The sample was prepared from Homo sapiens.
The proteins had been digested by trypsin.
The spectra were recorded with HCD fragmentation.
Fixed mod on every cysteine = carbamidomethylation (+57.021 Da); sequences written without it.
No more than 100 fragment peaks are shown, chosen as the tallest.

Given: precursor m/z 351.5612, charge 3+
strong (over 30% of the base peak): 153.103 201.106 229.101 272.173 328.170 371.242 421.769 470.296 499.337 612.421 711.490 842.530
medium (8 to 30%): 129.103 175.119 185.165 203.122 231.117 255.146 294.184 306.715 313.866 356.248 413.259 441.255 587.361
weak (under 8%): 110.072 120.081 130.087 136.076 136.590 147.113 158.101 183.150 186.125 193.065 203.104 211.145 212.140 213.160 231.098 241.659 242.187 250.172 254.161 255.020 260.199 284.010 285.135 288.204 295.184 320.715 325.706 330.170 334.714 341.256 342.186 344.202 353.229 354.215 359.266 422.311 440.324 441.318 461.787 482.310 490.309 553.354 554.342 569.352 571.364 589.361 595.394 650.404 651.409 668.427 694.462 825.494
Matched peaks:
y1 +R: 175.119
y2 +P: 272.173
y2++: 136.590
y3 +V: 371.242
y3++: 186.125
y4 +K: 499.337
y4++: 250.172
y5 +L: 612.421
y5++: 306.715
y6 +V: 711.490
y6++: 356.248
y7 +M: 842.530
y7++: 421.769
y8++ +P: 470.296
y8+++: 313.866
b2 +LP: 211.145
b3 +M: 342.186
b4 +V: 441.255
b5 +L: 554.342
y2-H2O: 254.161
y2-NH3: 255.146
y3-H2O: 353.229
y3-NH3: 354.215
y4-NH3: 482.310
y4-NH3++: 241.659
y5-NH3: 595.394
y6-NH3: 694.462
y7-NH3++: 413.259
y8-NH3++: 461.787
a2: 183.150
internal VL-CO: 185.165
internal PM-CO: 201.106
internal MV-CO: 203.122
internal VL: 213.160
internal PM: 229.101
internal MV: 231.117
internal LK: 242.187
internal PMV: 328.170
internal VLK: 341.256
internal MVL: 344.202
internal VLKV: 440.324
internal PMVLK: 569.352
Candidate: LPMVLKVPR (confidence 0.99)
Chemical formula: C49H89N13O10S
Precursor error: +3.9 ppm
Explained intensity: 84%
Bonds covered: 8 of 8